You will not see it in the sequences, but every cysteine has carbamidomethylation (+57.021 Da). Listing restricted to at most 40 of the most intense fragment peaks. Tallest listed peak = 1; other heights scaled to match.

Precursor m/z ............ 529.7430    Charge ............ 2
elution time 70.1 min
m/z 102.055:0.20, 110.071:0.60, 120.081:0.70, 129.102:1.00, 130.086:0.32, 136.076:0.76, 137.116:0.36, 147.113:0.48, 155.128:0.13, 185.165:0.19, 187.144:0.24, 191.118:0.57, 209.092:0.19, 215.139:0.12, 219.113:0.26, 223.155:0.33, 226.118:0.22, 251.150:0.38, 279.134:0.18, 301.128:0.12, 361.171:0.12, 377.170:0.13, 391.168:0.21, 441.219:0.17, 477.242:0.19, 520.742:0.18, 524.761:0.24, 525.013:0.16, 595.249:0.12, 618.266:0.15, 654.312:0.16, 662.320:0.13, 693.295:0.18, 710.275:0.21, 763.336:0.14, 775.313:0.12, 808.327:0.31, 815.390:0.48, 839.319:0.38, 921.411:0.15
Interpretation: HLN(+0.98)HDYMK
Posterior probability: 99%
Mass error: +6.0 ppm; Matched intensity: 46%; From protein: Protein Niban 1 (NIBAN1, Q9BZQ8); Location: 197-204; Precursor neutral mass: 1057.471 Da; Residues the ladder does not order: H4-D5
Identified fragments:
imm H 110.071
y1-H2O+ 129.102
y1-NH3+ 130.086
imm Y 136.076
y1+ 147.113
a2+ 223.155
b2+ 251.150
b6++ 391.168
y3+ 441.219
precursor-H2O++ 520.742
b5+ 618.266
y5+ 693.295
y6+ 808.327
y7+ 921.411

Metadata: In terms of species, the sample is from Homo sapiens. Sample details: material: FFPE prostate tissue; extract: whole cell protein extract; method: super-SILAC spike-in, SAX fractionation, Q Exactive. Digestion protease: trypsin. The peptide ions were fragmented by HCD.